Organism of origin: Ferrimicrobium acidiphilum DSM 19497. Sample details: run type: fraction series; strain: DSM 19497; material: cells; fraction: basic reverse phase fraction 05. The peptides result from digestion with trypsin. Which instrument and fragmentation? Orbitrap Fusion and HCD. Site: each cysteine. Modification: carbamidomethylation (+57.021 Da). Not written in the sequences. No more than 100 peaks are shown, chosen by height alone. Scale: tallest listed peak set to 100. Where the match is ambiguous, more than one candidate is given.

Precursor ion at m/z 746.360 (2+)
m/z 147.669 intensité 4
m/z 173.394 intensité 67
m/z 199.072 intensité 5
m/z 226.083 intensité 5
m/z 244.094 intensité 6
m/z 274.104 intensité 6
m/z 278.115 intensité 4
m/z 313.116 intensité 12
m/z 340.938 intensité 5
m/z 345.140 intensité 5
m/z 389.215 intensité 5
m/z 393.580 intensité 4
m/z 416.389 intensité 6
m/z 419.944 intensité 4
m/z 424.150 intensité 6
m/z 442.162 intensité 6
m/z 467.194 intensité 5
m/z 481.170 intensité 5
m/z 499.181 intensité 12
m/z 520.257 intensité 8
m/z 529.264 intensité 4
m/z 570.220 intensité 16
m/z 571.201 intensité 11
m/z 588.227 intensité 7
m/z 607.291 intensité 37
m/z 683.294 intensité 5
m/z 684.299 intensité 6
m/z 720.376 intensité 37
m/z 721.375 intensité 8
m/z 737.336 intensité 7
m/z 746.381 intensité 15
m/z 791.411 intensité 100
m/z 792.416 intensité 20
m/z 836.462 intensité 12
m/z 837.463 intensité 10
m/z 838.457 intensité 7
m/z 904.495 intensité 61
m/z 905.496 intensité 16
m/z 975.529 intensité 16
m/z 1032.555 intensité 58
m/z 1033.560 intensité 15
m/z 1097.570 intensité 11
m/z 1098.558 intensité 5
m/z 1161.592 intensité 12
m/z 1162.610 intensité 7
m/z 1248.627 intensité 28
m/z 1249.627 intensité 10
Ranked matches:
1. ENSEGAIALSMVDR - almost certain
Mods: none | Intensity explained: 72% | Bond coverage: 10 of 13 | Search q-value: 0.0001 | Observed mass: 1490.705 Da | Order not shown by the fragments: E1-N2, V12-R14
Annotated peaks:
y3: 389.215
y4: 520.257
y5: 607.291
y6: 720.376
y7: 791.411
y8: 904.495
y9: 975.529
y10: 1032.555
y11: 1161.592
y12: 1248.627
b2: 244.094
b6: 588.227
b2-18: 226.083
b3-18: 313.116
b4-18: 442.162
b5-18: 499.181
b6-18: 570.220
b6-17: 571.201
b7-18: 683.294
SEG internal: 274.104
SEGA internal: 345.140
y6 isotope: 721.375
y7 isotope: 792.416
y8 isotope: 905.496
y10 isotope: 1033.560
y12 isotope: 1249.627